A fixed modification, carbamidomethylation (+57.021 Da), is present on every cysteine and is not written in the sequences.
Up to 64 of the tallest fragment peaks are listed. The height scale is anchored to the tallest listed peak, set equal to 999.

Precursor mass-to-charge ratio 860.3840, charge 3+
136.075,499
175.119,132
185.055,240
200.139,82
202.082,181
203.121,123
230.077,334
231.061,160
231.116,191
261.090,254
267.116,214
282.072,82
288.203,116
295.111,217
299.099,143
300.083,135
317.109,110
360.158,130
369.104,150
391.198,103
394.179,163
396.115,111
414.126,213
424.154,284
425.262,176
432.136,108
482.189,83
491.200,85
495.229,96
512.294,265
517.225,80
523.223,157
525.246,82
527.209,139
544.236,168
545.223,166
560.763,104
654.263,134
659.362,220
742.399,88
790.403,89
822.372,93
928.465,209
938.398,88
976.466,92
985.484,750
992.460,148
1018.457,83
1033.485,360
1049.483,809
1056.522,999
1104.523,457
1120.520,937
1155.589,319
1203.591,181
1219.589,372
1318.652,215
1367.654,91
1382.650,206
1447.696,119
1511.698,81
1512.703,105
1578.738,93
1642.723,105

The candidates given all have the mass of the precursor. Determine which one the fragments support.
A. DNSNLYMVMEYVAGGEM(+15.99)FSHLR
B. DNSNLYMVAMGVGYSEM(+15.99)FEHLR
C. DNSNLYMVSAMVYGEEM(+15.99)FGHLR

Answer: A (DNSNLYMVMEYVAGGEM(+15.99)FSHLR). Series b and y, matched ions: 18 for A, 8 for B and 8 for C.

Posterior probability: 98%
Annotation:
Imm-Y: 136.08
y1: 175.12
a2: 202.08
int MV-CO: 203.12
b2: 230.08
int MV: 231.12
int ME: 261.09
int YM-CO: 267.12
y2: 288.20
int YM: 295.11
b3-H2O: 299.10
b3-NH3: 300.08
b3: 317.11
int VME: 360.16
int NLY: 391.20
int YMV: 394.18
b4-NH3: 414.13
int MEY: 424.15
y3: 425.26
int MVME: 491.20
y4: 512.29
int VMEY: 523.22
y9++: 525.25
b5-NH3: 527.21
b5: 544.24
y10++: 560.76
y5: 659.36
y6-CH4SO: 742.40
y8-CH4SO: 928.47
y9-CH4SO: 985.48
y8: 992.46
y17++: 1018.46
y9: 1049.48
y10-CH4SO: 1056.52
y10: 1120.52
y11-CH4SO: 1155.59
y11: 1219.59
y12-CH4SO: 1318.65
y12: 1382.65
y13-CH4SO: 1447.70
y13: 1511.70
y13 iso1: 1512.70
y14-CH4SO: 1578.74
y14: 1642.72